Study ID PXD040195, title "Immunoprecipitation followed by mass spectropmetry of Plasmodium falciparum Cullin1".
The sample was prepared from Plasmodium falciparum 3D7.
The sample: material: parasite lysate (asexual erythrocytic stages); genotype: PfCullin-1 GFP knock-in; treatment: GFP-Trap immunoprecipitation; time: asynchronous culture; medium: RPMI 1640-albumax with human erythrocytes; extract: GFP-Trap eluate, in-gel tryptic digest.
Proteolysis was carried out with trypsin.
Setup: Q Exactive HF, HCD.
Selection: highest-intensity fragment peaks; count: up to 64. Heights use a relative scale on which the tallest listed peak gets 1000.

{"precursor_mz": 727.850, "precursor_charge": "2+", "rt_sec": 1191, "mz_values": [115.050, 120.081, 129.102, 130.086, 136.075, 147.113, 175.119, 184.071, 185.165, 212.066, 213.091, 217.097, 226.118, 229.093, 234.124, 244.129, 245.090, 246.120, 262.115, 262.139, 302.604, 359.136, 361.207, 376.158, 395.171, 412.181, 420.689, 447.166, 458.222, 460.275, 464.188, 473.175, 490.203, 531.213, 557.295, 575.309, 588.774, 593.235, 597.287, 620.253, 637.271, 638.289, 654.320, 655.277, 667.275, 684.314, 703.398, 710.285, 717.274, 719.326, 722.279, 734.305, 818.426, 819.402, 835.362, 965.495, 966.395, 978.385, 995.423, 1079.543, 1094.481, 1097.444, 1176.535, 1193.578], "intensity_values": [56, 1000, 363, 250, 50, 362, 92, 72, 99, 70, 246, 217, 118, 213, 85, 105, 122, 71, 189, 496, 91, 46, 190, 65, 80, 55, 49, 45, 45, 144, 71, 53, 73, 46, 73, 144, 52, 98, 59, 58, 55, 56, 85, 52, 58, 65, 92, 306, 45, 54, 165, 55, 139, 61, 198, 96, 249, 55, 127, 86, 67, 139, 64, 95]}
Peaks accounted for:
| m/z | ion |
|---|---|
| 147.113 | y1+ |
| 262.139 | y2+ |
| 361.207 | y3+ |
| 460.275 | y4+ |
| 575.309 | y5+ |
| 703.398 | y6+ |
| 818.426 | y7+ |
| 965.495 | y8+ |
| 1079.543 | y9+ |
| 654.320 | y11++ |
| 262.115 | b2+ |
| 376.158 | b3+ |
| 490.203 | b4+ |
| 637.271 | b5+ |
| 995.423 | b8+ |
| 1094.481 | b9+ |
| 1193.578 | b10+ |
| 597.287 | b10++ |
| 129.102 | y1-H2O+ |
| 130.086 | y1-NH3+ |
| 244.129 | y2-H2O+ |
| 557.295 | y5-H2O+ |
| 245.090 | b2-NH3+ |
| 359.136 | b3-NH3+ |
| 473.175 | b4-NH3+ |
| 620.253 | b5-NH3+ |
| 978.385 | b8-NH3+ |
| 1176.535 | b10-NH3+ |
| 588.774 | b10-NH3++ |
| 234.124 | a2+ |
| 719.326 | p-NH3++ |
| 229.093 | int(NN) |
| 458.222 | int(DKDV) |
| 120.081 | F immonium |
Ranking: {"FNNNFDKDVVDK": 0.99}
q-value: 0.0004 | Order not fixed by the main ion series: none